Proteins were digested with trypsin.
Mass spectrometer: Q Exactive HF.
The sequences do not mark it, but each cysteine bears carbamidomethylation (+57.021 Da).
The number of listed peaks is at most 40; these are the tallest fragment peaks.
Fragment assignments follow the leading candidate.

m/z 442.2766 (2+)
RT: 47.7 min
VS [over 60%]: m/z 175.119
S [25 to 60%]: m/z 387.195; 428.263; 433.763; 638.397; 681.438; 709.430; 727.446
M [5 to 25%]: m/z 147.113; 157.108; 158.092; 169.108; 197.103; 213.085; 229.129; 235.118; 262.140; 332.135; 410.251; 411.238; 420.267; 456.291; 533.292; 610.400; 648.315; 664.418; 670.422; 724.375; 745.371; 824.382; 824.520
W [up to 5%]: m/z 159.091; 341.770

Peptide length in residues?
The peptide is 8 residues long.

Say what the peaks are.
157.108  y1-H2O
158.092  y1-NH3
175.119  y1
197.103  b2-NH3
229.129  y2-NH3
410.251  b4-H2O
411.238  b4-NH3
428.263  b4
433.763  precursor-NH3++
456.291  y4
610.400  a6
638.397  b6
670.422  y6
681.438  a7
709.430  b7
727.446  y7

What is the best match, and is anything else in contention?
  RGLTPLAR [0.99]

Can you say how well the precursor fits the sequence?
Calc. m/z 442.2772, error -1.5 ppm.

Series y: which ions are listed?
y1, y4, y6 and y7.